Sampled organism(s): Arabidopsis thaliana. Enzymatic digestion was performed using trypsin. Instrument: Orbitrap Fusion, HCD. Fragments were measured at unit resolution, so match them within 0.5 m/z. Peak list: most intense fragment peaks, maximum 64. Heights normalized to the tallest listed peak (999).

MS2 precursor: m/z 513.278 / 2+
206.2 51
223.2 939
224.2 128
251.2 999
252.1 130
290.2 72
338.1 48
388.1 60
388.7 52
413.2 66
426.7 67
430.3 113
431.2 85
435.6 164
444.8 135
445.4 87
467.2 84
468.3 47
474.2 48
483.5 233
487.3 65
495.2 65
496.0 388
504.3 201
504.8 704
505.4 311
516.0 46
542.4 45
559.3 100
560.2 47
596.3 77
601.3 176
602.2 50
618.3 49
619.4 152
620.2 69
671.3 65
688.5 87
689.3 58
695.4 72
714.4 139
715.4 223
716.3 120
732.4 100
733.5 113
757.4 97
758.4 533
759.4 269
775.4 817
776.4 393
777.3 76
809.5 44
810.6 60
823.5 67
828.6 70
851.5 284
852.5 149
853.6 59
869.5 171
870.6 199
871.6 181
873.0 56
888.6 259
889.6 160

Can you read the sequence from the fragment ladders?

Given a precursor m/z of 513.278 and a charge of 2+, the neutral mass equals 1024.541 Da.

y ions read from the C-terminal end; the starting point is water plus a proton (19.018):
y ion 430.3: +411.3 = a stretch of undetermined residues
y ion 559.3: +129.0 = E
y ion 688.5: +129.2 = E
y ion 775.4: +86.9 = S
y ion 888.6: +113.2 = L/I
Beyond the last y ion, up to the whole peptide (MH+): 136.9 = H

b series, N-terminal residue first, counted from a proton (1.007):
b2 251.2: +250.2 = a gap, perhaps C + F, or C + M(+15.99), or H + L/I, or S + Y
b3 338.1: +86.9 = S
b4 467.2: +129.1 = E
b5 596.3: +129.1 = E
b6 695.4: +99.1 = V
b7 851.5: +156.1 = R
Subtract the last b ion from the whole peptide (MH+, less water): 156.0 = R

Peptide match HLSEEVRR; calc. mass 1024.541 Da. Caveat: nothing in these steps tells L from I.

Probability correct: 99%
Peak labels: a2 at 223.2 | b2 at 251.2 | b3 at 338.1 | y3-NH3 at 413.2 | y3 at 430.3 | y7(2+) at 444.8 | b4 at 467.2 | p-H2O(2+) at 504.3 | y4-NH3 at 542.4 | y4 at 559.3 | y4+i at 560.2 | b5 at 596.3 | y5-NH3 at 671.3 | y5 at 688.5 | b6 at 695.4 | y6-H2O at 757.4 | y6 at 775.4 | y6+i at 776.4 | a7 at 823.5 | b7 at 851.5 | b7+i at 852.5 | y7-H2O at 870.6 | y7 at 888.6 | y7+i at 889.6